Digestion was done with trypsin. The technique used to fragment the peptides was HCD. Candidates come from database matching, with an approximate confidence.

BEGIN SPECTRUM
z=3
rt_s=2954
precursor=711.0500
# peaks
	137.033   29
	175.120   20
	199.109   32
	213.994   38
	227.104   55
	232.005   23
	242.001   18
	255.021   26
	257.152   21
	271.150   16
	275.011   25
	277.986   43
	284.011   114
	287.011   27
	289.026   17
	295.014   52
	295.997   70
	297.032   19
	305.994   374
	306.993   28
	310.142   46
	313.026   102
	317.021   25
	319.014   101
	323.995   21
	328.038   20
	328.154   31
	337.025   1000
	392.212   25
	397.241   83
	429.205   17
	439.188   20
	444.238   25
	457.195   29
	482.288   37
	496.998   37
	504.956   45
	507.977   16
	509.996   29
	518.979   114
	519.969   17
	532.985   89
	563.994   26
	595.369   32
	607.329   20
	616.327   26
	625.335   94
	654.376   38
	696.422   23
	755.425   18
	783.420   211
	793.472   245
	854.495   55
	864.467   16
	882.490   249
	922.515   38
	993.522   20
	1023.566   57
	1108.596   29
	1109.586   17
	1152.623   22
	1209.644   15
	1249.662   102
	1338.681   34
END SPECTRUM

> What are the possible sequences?
1. RTWPLEVPETEPTLGHLR, strong, 90%

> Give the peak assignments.
y1 = 175.120, b4^2+ = 271.150, int PET-18 = 310.142, int PET = 328.154, b6^2+ = 392.212, y7^2+ = 397.241, b3 = 444.238, int PETE = 457.195, y4 = 482.288, y5 = 595.369, y11-18^2+ = 616.327, y11^2+ = 625.335, b5 = 654.376, y6 = 696.422, a6 = 755.425, b6 = 783.420, y7 = 793.472, a7 = 854.495, b7 = 882.490, y8 = 922.515, y9 = 1023.566, b9 = 1108.596, b10 = 1209.644, y11 = 1249.662, b11 = 1338.681

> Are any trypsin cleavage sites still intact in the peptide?
The missed-cleavage count is 1, with no cut after R1.

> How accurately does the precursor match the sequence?
theoretical_mz=711.0480; error=+2.8 ppm.

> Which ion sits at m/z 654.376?
m/z: 654.376 | Ion: b5 | Description: the first 5 residues (RTWPL), charge 1+

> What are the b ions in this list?
b3, b4, b5, b6, b7, b9, b10 and b11.